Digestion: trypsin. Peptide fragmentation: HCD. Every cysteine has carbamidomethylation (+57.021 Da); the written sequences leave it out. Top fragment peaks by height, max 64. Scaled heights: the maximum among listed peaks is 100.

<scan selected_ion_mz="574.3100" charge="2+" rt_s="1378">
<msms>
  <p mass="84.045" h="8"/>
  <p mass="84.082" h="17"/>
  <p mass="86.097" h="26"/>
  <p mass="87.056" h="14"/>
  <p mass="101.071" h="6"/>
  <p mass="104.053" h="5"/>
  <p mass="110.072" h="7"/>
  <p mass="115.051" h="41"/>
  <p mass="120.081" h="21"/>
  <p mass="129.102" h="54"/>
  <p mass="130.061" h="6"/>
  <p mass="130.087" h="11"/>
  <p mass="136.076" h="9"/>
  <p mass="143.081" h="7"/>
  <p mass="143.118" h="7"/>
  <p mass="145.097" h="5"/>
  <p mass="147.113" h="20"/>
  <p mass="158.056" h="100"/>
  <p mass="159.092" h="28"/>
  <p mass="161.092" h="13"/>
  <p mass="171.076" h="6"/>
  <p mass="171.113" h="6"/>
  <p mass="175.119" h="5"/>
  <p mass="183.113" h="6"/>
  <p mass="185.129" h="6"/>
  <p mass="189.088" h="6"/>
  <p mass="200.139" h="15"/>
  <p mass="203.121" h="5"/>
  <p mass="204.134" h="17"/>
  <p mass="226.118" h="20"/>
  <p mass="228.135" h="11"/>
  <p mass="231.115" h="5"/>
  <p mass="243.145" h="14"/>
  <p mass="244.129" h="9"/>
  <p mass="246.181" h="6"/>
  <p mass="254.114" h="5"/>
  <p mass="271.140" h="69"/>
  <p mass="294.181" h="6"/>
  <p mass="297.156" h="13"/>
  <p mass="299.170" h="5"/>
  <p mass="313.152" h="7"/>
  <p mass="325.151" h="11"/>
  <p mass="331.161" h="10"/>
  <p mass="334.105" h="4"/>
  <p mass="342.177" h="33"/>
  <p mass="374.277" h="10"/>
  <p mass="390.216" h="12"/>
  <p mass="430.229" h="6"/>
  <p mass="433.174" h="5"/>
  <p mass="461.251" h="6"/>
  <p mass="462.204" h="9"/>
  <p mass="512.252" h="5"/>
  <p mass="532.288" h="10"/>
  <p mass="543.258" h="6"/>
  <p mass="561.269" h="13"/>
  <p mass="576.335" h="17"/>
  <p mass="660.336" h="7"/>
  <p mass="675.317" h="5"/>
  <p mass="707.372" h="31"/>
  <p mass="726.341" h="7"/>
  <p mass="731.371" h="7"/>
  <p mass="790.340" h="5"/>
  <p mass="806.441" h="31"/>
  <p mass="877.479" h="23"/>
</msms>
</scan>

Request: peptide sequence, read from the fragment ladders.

Precursor m/z 574.3100, charge 2+, neutral mass 1146.605 Da.

y ions, from the C-terminus, starting at water plus a proton (19.018):
y1 147.113: +128.095 = K
y2 246.181: +99.068 = V
y3 374.277: +128.096 = K
y5 576.335: +202.058 = a mass that would fit A + M, or D + S
y6 707.372: +131.037 = M
y7 806.441: +99.069 = V
y8 877.479: +71.038 = A
From the last y ion to the whole peptide (MH+): 270.13 = a mass that would fit N + R

Reading the b ions from the N-terminus, with a proton (1.007) as the start:
b1 158.056: +157.049 = N with the terminal +43.01
b2 271.140: +113.084 = L/I
b3 342.177: +71.037 = A

What the steps support is [+43.0058]-NLAVM<gap 202.058>KVK; they leave the rest open. I and L are not distinguished.

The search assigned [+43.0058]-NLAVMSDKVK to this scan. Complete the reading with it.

SD accounts for the 202.058 gap (calc. 202.059).
Peptide mass: 1146.607 Da (calculated).

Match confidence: 0.99
Ions assigned:
m/z 84.08: Imm-K-NH3
m/z 86.10: Imm-L/I
m/z 87.06: Imm-N
m/z 104.05: Imm-M
m/z 129.10: y1-H2O
m/z 130.06: a1
m/z 130.09: y1-NH3
m/z 143.12: AV-CO internal
m/z 147.11: y1
m/z 158.06: b1
m/z 171.11: AV internal
m/z 185.13: LA internal
m/z 203.12: VM-CO internal
m/z 231.12: VM internal
m/z 243.15: a2
m/z 244.13: DK internal
m/z 246.18: y2
m/z 254.11: b2-NH3
m/z 271.14: b2
m/z 313.15: SDK-H2O internal
m/z 325.15: b3-NH3
m/z 331.16: SDK internal
m/z 334.11: MSD internal
m/z 342.18: b3
m/z 374.28: y3
m/z 430.23: SDKV internal
m/z 433.17: VMSD internal
m/z 462.20: MSDK internal
m/z 576.34: y5
m/z 707.37: y6
m/z 806.44: y7
m/z 877.48: y8